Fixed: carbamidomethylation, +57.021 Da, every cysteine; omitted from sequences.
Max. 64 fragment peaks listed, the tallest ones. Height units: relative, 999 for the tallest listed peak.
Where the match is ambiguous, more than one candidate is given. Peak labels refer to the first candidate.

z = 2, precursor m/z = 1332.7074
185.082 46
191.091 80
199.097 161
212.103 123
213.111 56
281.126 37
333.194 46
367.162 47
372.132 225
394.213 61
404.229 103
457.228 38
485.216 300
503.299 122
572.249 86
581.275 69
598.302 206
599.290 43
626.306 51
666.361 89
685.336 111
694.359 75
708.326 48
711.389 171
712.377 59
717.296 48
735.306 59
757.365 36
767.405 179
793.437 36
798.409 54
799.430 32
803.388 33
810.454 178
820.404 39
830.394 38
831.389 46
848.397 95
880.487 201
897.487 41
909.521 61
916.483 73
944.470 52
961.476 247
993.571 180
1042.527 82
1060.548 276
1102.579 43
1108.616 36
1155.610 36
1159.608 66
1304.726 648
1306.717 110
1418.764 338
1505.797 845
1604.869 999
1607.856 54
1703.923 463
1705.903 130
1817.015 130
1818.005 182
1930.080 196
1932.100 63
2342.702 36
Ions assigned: 212.103 is internal-PN; 333.194 is y2; 372.132 is internal-PNC; 404.229 is y3; 485.216 is internal-PNCI; 503.299 is y4; 598.302 is internal-PNCIL; 666.361 is y5; 711.389 is internal-PNCILL; 717.296 is b6-18; 735.306 is b6; 767.405 is y6; 820.404 is a7; 830.394 is b7-18; 848.397 is b7; 880.487 is y7; 944.470 is b8-17; 961.476 is b8; 993.571 is y8; 1042.527 is b9-18; 1060.548 is b9; 1108.616 is y9; 1159.608 is b10; 1304.726 is y11; 1418.764 is y12; 1505.797 is y13; 1604.869 is y14; 1703.923 is y15; 1817.015 is y16; 1818.005 is y16 M+1; 1930.080 is y17
Match: YSPNCILLVVSNPVDILTYVAWK, probability 99%
PTMs: only the fixed ones
Calculated monoisotopic mass: 2663.4033 Da
Bonds covered: 15 of 22
Observed mass: 2663.400 Da

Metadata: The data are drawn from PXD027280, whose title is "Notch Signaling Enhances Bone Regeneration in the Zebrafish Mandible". Sampled organism(s): Danio rerio. Sample details: material: regenerating mandible tissue. The digesting enzyme was trypsin. Instrument for these spectra: Q Exactive HF. Fragment peaks have been charge-reduced to 1+ wherever their charge could be determined.